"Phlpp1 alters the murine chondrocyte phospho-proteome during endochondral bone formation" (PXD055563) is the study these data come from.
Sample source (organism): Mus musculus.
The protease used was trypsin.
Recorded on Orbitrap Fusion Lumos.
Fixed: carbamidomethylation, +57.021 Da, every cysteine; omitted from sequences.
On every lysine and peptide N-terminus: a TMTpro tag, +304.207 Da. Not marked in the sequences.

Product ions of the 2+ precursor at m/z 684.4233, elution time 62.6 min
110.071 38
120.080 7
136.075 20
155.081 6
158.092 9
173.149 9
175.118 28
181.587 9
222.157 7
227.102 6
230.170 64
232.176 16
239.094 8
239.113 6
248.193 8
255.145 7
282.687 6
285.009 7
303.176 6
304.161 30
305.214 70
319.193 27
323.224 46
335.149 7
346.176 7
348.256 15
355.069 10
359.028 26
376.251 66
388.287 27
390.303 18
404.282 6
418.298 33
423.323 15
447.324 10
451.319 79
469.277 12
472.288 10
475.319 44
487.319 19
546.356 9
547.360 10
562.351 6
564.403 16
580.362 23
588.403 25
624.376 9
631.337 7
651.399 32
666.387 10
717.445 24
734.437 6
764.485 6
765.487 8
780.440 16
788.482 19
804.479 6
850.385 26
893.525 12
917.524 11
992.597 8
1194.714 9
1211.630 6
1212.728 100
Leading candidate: AVIEAEK [0.99]
PTMs: only the fixed ones; Elemental formula: C49[13C]14H108N10[15N]4O18; Monoisotopic mass: 1366.8317 Da; Precursor error: +0.2 ppm; Matched intensity: 37%; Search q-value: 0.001; Observed mass: 1366.832 Da; Order taken from the database: none
Annotation: 451.319 y1; 305.214 whole tag; 376.251 b1; 475.319 b2; 651.399 y3; 588.403 b3; 717.445 b4; 580.362 y2; 788.482 b5; 780.440 y4; 348.256 a1; 893.525 y5; 917.524 b6; 447.324 a2; 992.597 y6; 562.351 y2-H2O